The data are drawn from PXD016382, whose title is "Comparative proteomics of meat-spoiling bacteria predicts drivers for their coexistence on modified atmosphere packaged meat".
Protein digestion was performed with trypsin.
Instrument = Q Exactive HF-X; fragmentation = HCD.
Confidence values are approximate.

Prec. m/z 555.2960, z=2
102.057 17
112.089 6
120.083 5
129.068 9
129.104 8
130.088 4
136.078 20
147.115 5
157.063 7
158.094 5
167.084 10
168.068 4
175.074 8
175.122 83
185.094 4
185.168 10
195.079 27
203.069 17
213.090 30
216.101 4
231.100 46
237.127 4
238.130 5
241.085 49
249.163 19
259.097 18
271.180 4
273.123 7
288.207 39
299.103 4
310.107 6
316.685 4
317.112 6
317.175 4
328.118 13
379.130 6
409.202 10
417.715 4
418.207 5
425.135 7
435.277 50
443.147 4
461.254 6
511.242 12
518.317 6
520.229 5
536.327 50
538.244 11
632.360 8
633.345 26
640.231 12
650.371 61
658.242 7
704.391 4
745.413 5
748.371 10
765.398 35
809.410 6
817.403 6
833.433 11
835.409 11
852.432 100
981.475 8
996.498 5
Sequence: LYEDEVITK, probability 90%
Chemical formula: C50H80N10O18
Monoisotopic mass: 1108.5652 Da
Precursor error: +11.0 ppm
Explained intensity: 8%
Neutral mass: 1108.577 Da
Explained peaks: 136.078 = Imm-Y, 249.163 = a2, 833.433 = y7, 129.104 = y1-18, 996.498 = y8, 147.115 = y1, 130.088 = y1-17, 704.391 = y6